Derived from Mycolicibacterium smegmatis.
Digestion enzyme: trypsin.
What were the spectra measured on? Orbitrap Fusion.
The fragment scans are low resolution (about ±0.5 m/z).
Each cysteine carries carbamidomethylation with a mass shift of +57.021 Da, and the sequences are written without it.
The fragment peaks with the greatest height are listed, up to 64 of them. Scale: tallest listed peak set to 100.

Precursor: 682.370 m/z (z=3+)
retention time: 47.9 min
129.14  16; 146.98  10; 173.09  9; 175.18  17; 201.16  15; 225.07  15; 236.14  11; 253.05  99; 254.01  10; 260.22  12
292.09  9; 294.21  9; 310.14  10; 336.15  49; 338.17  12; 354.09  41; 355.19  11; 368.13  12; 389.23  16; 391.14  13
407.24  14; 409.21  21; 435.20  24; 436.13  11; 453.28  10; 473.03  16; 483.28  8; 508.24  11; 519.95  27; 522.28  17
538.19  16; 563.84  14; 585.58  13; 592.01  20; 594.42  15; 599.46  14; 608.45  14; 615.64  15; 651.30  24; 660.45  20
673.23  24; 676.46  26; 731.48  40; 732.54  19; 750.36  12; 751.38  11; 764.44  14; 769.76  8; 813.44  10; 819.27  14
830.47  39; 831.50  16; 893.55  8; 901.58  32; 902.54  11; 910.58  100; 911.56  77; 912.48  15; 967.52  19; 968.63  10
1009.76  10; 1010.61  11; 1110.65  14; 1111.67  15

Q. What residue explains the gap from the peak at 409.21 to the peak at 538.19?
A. For a gap of 128.98, the match is glutamate (E), with residue mass 129.04.

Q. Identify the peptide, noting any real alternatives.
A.
- EAAHEVIKEHAVAVALAMR | 99%

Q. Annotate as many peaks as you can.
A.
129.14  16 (none); 146.98  10 (none); 173.09  9 (a2); 175.18  17 (y1); 201.16  15 (b2); 225.07  15 (none); 236.14  11 (none); 253.05  99 (none); 254.01  10 (none); 260.22  12 (none)
292.09  9 (none); 294.21  9 (none); 310.14  10 (none); 336.15  49 (none); 338.17  12 (none); 354.09  41 (none); 355.19  11 (none); 368.13  12 (none); 389.23  16 (none); 391.14  13 (none)
407.24  14 (none); 409.21  21 (b4); 435.20  24 (none); 436.13  11 (none); 453.28  10 (none); 473.03  16 (none); 483.28  8 (none); 508.24  11 (none); 519.95  27 (y10²⁺); 522.28  17 (none)
538.19  16 (b5); 563.84  14 (b10-H2O²⁺); 585.58  13 (none); 592.01  20 (none); 594.42  15 (none); 599.46  14 (b11-H2O²⁺); 608.45  14 (b11²⁺); 615.64  15 (none); 651.30  24 (none); 660.45  20 (y6)
673.23  24 (none); 676.46  26 (prec-H2O³⁺); 731.48  40 (y7); 732.54  19 (y7 iso1); 750.36  12 (b7); 751.38  11 (none); 764.44  14 (none); 769.76  8 (none); 813.44  10 (none); 819.27  14 (y15²⁺)
830.47  39 (y8); 831.50  16 (y8 iso1); 893.55  8 (none); 901.58  32 (y9); 902.54  11 (y9 iso1); 910.58  100 (none); 911.56  77 (none); 912.48  15 (none); 967.52  19 (none); 968.63  10 (none)
1009.76  10 (none); 1010.61  11 (none); 1110.65  14 (none); 1111.67  15 (none)

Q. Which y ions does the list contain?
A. y1, y6, y7, y8, y9, y10 and y15.

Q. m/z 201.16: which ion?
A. At m/z 201.16 the ion is b2, which denotes the first 2 residues (EA), charge 1+.

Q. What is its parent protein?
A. Adenylosuccinate lyase (purB, A0R4I6), residues 387 to 405.

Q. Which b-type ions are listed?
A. b2, b4, b5, b7 and b11.